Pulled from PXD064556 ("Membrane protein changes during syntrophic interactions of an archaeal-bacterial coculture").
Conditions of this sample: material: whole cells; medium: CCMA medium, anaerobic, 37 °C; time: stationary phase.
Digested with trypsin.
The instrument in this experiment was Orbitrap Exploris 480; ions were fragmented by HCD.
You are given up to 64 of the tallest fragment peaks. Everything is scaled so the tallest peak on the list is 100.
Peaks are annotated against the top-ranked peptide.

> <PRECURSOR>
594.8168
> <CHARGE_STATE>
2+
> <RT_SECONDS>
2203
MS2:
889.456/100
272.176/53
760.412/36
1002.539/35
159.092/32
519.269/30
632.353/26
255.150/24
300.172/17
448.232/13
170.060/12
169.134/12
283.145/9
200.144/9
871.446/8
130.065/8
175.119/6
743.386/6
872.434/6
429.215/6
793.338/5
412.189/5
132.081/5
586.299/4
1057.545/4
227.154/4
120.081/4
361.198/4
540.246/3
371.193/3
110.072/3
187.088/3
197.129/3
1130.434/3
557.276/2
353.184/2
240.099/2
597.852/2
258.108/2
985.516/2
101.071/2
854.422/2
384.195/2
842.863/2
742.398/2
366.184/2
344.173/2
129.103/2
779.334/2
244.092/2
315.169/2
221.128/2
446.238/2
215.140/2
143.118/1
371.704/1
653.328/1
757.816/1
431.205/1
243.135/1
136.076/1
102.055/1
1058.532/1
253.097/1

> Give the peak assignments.
101.071 imm. Q, 102.055 imm. E, 159.092 imm. W, 175.119 y1, 215.140 int LE-28, 240.099 int EQ-18, 243.135 int LE, 258.108 int EQ, 272.176 a2, 300.172 b2, 344.173 y2-17, 353.184 int LEQ-18, 361.198 y2, 371.193 int LEQ, 371.704 y6-18^2, 429.215 b3, 431.205 y3-17, 448.232 y3, 519.269 y4, 540.246 b4-17, 557.276 b4, 586.299 p-17^2, 632.353 y5, 653.328 b5-17, 742.398 y6-18, 743.386 y6-17, 760.412 y6, 871.446 y7-18, 872.434 y7-17, 889.456 y7, 985.516 y8-17, 1002.539 y8

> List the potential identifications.
WLEQLASWR (0.99)

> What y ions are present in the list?
y1, y2, y3, y4, y5, y6, y7 and y8.